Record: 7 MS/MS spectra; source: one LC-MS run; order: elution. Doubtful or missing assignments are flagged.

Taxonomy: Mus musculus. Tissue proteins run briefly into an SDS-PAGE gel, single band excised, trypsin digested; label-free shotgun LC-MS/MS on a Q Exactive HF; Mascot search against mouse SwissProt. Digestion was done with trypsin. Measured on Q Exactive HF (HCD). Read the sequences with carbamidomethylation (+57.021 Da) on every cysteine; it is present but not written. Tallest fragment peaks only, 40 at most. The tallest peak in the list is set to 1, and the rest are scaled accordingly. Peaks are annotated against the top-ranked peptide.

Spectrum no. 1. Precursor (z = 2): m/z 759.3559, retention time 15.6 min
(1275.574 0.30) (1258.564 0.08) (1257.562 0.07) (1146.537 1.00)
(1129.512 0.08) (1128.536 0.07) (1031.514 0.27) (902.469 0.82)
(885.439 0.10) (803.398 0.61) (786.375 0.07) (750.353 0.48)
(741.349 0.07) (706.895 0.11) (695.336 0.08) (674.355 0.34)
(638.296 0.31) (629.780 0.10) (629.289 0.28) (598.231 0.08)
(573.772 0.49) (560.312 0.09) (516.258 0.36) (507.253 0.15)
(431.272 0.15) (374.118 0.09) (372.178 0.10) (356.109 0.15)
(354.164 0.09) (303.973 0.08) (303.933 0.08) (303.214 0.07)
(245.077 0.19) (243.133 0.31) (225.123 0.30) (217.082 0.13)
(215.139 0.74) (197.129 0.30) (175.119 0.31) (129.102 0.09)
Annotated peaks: 175.119 -> y1 | 303.214 -> y2 | 431.272 -> y3 | 560.312 -> y4 | 674.355 -> y5 | 803.398 -> y6 | 902.469 -> y7 | 1031.514 -> y8 | 516.258 -> y8(2+) | 1146.537 -> y9 | 573.772 -> y9(2+) | 1275.574 -> y10 | 638.296 -> y10(2+) | 243.133 -> b2 | 372.178 -> b3 | 786.375 -> y6-NH3 | 885.439 -> y7-NH3 | 507.253 -> y8-H2O(2+) | 1128.536 -> y9-H2O | 1129.512 -> y9-NH3 | 1257.562 -> y10-H2O | 1258.564 -> y10-NH3 | 629.289 -> y10-H2O(2+) | 629.780 -> y10-NH3(2+) | 225.123 -> b2-H2O | 354.164 -> b3-H2O | 598.231 -> b5-H2O | 215.139 -> a2 | 750.353 -> parent-H2O(2+) | 217.082 -> EN(deam)-CO internal | 245.077 -> EN(deam) internal | 356.109 -> EN(deam)E-H2O internal | 374.118 -> EN(deam)E internal
Putative peptide: ELEN(deam)EVENEQKR - 99%
Bond coverage: 10 of 11

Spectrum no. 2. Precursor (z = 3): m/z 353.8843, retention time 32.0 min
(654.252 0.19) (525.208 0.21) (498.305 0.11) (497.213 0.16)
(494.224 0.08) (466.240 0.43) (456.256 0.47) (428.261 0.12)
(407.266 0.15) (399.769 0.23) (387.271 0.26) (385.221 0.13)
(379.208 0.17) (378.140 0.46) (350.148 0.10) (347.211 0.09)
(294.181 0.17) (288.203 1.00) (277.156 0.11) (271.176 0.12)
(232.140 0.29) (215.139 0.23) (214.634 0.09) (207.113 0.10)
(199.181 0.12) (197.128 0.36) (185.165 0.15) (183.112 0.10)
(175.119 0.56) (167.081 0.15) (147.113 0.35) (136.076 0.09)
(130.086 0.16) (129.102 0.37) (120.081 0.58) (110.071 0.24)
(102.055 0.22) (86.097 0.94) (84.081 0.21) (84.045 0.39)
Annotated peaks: 147.113 -> y1 | 294.181 -> y2 | 407.266 -> y3 | 385.221 -> b3 | 456.256 -> b4 | 277.156 -> b5(2+) | 129.102 -> y1-H2O | 130.086 -> y1-NH3 | 120.081 -> b2-NH3(2+) | 428.261 -> a4 | 84.045 -> immonium E-H2O | 84.081 -> immonium K-NH3 | 86.097 -> immonium L/I | 102.055 -> immonium E
Putative peptide: VREAPVLFK at M+1 - 99%
Bond coverage: 6 of 8 | Taxon: Mus musculus

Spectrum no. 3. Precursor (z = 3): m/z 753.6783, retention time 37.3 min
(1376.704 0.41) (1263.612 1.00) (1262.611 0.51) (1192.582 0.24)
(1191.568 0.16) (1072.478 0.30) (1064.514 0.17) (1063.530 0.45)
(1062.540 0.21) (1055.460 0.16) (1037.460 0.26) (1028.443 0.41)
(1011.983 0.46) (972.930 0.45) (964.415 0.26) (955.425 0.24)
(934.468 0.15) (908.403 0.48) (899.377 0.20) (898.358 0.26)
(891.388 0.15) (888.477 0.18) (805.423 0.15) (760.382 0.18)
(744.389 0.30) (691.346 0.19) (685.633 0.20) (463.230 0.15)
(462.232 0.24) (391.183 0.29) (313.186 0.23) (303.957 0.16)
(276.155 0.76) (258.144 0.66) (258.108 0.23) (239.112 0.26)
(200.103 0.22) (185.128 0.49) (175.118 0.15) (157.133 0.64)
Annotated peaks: 276.155 -> y2 | 391.183 -> y3 | 760.382 -> y6 | 888.477 -> y7 | 185.128 -> b2 | 313.186 -> b3 | 258.144 -> y2-H2O | 157.133 -> a2
Putative peptide: LAQESTM(ox)DVENDKQQLDEK and a sodium ion in place of a proton (+21.982 Da), position not fixed by the fragments - 40% or none of these - 60%

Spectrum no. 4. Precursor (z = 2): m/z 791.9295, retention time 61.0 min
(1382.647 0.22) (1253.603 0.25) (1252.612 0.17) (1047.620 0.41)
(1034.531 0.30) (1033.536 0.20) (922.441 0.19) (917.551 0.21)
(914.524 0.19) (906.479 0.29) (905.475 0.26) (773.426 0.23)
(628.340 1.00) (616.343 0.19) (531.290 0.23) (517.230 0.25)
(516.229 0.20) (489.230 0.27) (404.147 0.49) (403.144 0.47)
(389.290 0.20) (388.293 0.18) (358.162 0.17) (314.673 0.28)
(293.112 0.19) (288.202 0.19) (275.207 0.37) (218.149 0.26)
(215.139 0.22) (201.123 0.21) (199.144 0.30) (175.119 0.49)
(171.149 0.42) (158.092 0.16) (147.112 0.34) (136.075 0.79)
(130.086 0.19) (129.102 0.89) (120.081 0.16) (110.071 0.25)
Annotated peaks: 147.112 -> y1 | 218.149 -> y2 | 129.102 -> y1-H2O | 130.086 -> y1-NH3 | 201.123 -> y2-NH3 | 136.075 -> immonium Y
Putative peptide: YGVSEPLASNIIVAK + a sodium ion in place of a proton (+21.982 Da) (site open) - 30% or none of these - 70%

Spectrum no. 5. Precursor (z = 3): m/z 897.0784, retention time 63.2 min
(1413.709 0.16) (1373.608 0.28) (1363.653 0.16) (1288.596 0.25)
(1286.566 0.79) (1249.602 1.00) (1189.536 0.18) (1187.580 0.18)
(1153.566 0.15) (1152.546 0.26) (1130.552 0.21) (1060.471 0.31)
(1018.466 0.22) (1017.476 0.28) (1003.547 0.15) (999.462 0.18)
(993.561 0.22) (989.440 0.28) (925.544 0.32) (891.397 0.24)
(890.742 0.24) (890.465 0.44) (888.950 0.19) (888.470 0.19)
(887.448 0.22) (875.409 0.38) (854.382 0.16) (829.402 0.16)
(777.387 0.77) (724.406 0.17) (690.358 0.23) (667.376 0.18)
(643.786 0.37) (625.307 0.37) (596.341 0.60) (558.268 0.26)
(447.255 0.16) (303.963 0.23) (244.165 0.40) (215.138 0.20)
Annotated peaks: 244.165 -> y2 | 829.402 -> y7 | 989.440 -> y8 | 1060.471 -> y9 | 1189.536 -> y10 | 1286.566 -> y11 | 643.786 -> y11(2+) | 1373.608 -> y12 | 558.268 -> b5 | 1017.476 -> b9 | 1130.552 -> b10 | 1187.580 -> b11 | 999.462 -> b9-H2O | 891.397 -> parent-NH3(3+)
Putative peptide: ATFHTPFSQLGQ(deam)SPEACSSYTFPK - 50% or ATFHTPFSQLGQSPEACSSYTFPK at M+1 - 40%
Taxon: Mus musculus

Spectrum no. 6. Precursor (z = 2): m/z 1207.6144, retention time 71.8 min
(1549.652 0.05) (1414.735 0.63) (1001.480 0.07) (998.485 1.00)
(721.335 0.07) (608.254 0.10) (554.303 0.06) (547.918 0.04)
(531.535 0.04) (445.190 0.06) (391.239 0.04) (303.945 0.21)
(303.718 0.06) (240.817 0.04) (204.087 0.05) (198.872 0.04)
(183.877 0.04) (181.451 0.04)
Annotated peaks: no ion series assigned
Putative peptide: none found

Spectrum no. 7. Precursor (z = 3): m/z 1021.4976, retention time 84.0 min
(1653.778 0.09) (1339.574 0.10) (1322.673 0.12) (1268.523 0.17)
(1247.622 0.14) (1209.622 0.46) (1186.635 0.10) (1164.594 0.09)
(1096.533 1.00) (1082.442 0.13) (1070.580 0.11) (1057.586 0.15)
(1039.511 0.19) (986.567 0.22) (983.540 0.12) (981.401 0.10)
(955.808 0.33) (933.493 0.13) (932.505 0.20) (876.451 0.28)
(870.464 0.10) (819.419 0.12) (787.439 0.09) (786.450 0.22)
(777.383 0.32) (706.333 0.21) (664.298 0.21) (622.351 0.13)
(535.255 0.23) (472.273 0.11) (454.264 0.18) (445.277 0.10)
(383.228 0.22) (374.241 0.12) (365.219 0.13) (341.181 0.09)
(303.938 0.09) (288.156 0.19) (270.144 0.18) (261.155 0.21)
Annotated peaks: 535.255 -> y4 | 664.298 -> y5 | 777.383 -> y6 | 876.451 -> y7 | 1039.511 -> y8 | 1096.533 -> y9 | 1209.622 -> y10 | 288.156 -> b3 | 472.273 -> b5 | 270.144 -> b3-H2O | 383.228 -> b4-H2O | 454.264 -> b5-H2O
Putative peptide: SISLAWTKPM(ox)YDGGTDIIGYVLEMQEK at M+1 - 75% or SISLAW(ox)TKPMYDGGTDIIGYVLEMQEK at M+1 - 10% or none of these - 15%
Taxon: Mus musculus